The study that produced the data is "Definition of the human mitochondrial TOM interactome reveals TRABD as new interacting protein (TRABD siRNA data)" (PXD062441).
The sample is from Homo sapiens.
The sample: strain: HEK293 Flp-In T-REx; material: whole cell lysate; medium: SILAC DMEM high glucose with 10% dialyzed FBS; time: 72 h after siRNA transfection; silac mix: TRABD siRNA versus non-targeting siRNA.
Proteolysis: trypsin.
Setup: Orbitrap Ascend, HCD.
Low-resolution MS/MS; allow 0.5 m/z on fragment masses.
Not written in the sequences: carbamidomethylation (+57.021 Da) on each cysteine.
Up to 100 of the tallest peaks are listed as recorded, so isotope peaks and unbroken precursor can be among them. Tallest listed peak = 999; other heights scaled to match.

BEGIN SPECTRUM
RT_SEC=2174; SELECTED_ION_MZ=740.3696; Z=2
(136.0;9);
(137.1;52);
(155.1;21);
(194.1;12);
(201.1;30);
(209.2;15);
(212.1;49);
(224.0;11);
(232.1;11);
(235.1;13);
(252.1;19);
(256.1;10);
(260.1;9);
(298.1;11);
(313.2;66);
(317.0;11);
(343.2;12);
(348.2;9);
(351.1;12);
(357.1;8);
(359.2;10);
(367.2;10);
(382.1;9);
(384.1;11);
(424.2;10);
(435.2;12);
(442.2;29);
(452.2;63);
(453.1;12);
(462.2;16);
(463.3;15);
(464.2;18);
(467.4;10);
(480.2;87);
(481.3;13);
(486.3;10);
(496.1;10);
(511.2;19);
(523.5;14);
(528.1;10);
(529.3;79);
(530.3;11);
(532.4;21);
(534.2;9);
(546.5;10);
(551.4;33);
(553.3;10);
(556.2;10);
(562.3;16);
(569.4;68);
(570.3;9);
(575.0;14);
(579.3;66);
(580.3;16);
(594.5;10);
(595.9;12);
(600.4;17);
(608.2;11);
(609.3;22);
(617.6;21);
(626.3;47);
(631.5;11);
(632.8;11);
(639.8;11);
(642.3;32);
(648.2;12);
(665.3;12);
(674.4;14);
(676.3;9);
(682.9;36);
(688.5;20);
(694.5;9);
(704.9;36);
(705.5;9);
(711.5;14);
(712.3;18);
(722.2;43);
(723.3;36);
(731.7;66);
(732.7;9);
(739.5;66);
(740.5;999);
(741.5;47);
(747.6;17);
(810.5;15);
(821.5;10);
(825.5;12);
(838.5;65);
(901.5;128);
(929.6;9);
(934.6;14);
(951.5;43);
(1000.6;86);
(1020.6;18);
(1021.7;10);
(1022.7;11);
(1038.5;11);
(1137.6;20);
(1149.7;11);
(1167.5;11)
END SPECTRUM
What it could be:
1. DLNHVCVISETGK[+8.0142] | almost certain
Molecular formula: C55[13C]6H102N16[15N]2O22S
Calculated mass: 1478.7279 Da
Error: -2.2 ppm
Cleavages seen: 11 of 12
Species: Homo sapiens
Neutral mass: 1478.725 Da
Order not fixed by the main ion series: C6-V7
Fragment ions: 137.1 (y1-H2O), 155.1 (y1), 194.1 (y2-H2O), 201.1 (a2), 212.1 (y2), 313.2 (y3), 343.2 (b3), 442.2 (y4), 462.2 (b4-H2O), 480.2 (b4), 481.3 (b4 isotope), 529.3 (y5), 530.3 (y5 isotope), 551.4 (a5), 562.3 (b5-NH3), 569.4 (y10++), 579.3 (b5), 580.3 (b5 isotope), 626.3 (y11++), 642.3 (y6), 682.9 (y12++), 731.7 (parent-H2O++), 838.5 (b7), 901.5 (y8), 951.5 (b8), 1000.6 (y9), 1020.6 (b9-H2O), 1021.7 (b9-H2O isotope), 1038.5 (b9), 1137.6 (y10), 1149.7 (b10-H2O), 1167.5 (b10)